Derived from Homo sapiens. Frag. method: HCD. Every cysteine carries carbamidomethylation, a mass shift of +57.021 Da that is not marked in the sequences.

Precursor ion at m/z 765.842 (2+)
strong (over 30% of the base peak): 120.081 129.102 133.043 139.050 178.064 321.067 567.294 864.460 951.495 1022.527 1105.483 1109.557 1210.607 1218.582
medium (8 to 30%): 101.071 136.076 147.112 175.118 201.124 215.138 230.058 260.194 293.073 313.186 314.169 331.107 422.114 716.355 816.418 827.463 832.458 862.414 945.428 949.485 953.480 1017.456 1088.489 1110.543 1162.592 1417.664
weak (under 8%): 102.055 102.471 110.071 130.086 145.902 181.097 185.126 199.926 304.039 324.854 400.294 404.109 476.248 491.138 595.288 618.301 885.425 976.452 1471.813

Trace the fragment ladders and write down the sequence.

With a charge of 2+, the precursor at m/z 765.842 amounts to 1529.669 Da as a neutral molecule.

y series, C-terminal residue first, counted from water plus a proton (19.018):
y1 147.112: +128.094 = K
y2 260.194: +113.082 = L/I
y4 567.294: +307.100 = a gap that may be C(+57.02) + F (this step gives no order)
y? 864.460: +297.166 = a gap, not read here
y? 951.495: +87.035 = S
y? 1022.527: +71.032 = A
y? 1109.557: +87.030 = S
y? 1210.607: +101.050 = T
From the final y ion to the whole peptide (MH+): 320.07 = a gap consistent with C(+57.02) + C(+57.02)

The b ions, taken from the N-terminus, build up from a proton (1.007):
b2 321.067: +320.060 = a gap consistent with C(+57.02) + C(+57.02)
b3 422.114: +101.047 = T

These steps get as far as {320.060}TSAS{297.166}{307.100}LK, leaving the gaps open. Any L could be I.

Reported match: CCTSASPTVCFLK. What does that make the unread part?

320.060 Da is C[Carbamidomethyl]C[Carbamidomethyl], whose residues add up to 320.061.
297.166 Da is PTV, whose residues add up to 297.169.
307.100 Da is C[Carbamidomethyl]F, whose residues add up to 307.099.
Its calculated mass is 1529.668 Da, and the precursor gives 1529.669.

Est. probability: 99%
Fragment annotation: 147.11 -> y1 | 260.19 -> y2 | 567.29 -> y4 | 864.46 -> y7 | 951.50 -> y8 | 476.25 -> y8 2+ | 1022.53 -> y9 | 1109.56 -> y10 | 1210.61 -> y11 | 321.07 -> b2 | 422.11 -> b3 | 129.10 -> y1-H2O | 130.09 -> y1-NH3 | 404.11 -> b3-H2O | 491.14 -> b4-H2O | 133.04 -> a1 | 293.07 -> a2 | 201.12 -> int TV | 120.08 -> F immonium